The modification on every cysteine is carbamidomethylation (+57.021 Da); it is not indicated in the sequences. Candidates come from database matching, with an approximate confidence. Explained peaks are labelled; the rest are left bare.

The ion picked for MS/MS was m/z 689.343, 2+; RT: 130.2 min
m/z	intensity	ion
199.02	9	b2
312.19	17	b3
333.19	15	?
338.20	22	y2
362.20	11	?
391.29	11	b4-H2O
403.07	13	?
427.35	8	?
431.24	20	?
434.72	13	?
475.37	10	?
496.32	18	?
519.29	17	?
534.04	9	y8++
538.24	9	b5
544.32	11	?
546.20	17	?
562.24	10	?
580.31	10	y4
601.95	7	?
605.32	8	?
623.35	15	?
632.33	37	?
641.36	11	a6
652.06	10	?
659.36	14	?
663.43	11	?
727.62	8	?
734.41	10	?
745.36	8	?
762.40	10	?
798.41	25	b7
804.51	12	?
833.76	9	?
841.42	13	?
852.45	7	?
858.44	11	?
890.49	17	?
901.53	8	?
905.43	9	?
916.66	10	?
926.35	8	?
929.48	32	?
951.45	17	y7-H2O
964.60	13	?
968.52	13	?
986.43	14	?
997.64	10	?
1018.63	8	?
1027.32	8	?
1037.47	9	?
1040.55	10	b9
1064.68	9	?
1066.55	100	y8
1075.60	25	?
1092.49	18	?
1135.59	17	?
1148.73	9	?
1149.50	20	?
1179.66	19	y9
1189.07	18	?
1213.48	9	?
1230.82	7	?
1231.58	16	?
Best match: TPLPEMELEYR
Confidence: 98%
Mods: none
Explained intensity: 29%
Neutral mass: 1376.671 Da

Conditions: The sample was prepared from Leishmania donovani. Mid-log promastigotes lysed in SDS/urea buffer; S-Trap trypsin digestion or short-run SDS-PAGE in-gel digestion with trypsin or chymotrypsin; C18 desalting; nanoLC (180 min gradient, C18) on LTQ-Orbitrap Velos Pro, top-20 DDA with dynamic exclusion. Sample conditions: strain: HU3; material: promastigote cells; time: mid-logarithmic growth phase; medium: RPMI with 10% fetal bovine serum and hemin. Digest: trypsin. MS instrument: LTQ Orbitrap Velos. Low-resolution MS/MS; allow 0.5 m/z on fragment masses.